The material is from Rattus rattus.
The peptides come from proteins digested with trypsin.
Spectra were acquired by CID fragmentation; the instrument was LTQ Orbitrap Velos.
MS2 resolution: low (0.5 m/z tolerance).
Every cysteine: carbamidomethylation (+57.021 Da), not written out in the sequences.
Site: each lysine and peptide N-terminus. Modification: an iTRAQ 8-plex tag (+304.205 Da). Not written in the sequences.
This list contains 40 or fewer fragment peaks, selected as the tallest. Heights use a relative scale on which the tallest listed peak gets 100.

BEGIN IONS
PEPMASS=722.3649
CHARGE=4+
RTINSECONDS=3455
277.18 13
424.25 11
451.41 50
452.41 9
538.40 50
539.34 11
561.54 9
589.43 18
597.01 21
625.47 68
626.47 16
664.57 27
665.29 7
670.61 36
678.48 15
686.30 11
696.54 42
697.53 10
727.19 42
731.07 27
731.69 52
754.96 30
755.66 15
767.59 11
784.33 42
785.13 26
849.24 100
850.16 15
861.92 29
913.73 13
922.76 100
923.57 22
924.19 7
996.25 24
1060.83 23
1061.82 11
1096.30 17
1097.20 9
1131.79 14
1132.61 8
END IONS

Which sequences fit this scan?
VRGPEYDAFLDEFM(+15.99)EAASSK (very strong)

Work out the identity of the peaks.
* 451.41 = y(1)+ +K
* 538.40 = y(2)+ +S
* 625.47 = y(3)+ +S
* 696.54 = y(4)+ +A
* 767.59 = y(5)+ +A
* 561.54 = b(7)++
* 597.01 = b(8)++ +A
* 670.61 = b(9)++ +F
* 727.19 = b(10)++ +L
* 784.33 = b(11)++ +D
* 849.24 = b(12)++ +E
* 922.76 = b(13)++ +F
* 996.25 = b(14)++ +M(+15.99)
* 1060.83 = b(15)++ +E
* 1096.30 = b(16)++ +A
* 1131.79 = b(17)++ +A
* 678.48 = y(4)-H2O+
* 913.73 = b(13)-H2O++
* 589.43 = a(3)+
* 452.41 = y(1)+ iso1
* 539.34 = y(2)+ iso1
* 626.47 = y(3)+ iso1

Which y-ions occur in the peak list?
y1, y2, y3, y4 and y5.

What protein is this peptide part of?
NADP-dependent malic enzyme (Me1, P13697, Rattus norvegicus), residues 216 to 235.

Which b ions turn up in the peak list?
b7, b8, b9, b10, b11, b12, b13, b14, b15, b16 and b17.

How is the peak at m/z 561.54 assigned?
The peak at m/z 561.54 belongs to b(7)++, i.e. the first 7 residues (VRGPEYD), charge 2+.